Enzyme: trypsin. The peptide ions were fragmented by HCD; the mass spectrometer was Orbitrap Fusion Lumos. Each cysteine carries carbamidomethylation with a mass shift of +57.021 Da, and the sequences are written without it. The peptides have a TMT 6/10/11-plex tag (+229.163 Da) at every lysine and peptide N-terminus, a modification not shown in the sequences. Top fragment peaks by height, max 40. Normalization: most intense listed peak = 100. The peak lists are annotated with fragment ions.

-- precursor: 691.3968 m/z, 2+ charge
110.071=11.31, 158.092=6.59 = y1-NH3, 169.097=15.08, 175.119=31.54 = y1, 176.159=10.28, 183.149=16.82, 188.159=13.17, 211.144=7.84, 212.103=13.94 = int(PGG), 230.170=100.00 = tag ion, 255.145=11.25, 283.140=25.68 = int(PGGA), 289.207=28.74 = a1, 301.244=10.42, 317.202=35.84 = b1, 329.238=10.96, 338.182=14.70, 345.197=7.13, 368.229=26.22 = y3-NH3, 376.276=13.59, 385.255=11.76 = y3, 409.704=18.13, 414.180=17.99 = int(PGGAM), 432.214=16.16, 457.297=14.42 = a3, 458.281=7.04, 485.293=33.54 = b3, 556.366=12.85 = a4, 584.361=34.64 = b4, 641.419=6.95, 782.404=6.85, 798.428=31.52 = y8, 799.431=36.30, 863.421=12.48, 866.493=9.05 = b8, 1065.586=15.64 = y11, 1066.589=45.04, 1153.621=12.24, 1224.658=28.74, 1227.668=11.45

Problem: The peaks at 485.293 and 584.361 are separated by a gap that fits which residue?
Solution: Observed 99.068, residue mass 99.068, matched to valine (V).

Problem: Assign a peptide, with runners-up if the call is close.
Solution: SPAVPGGAMPIR (99%)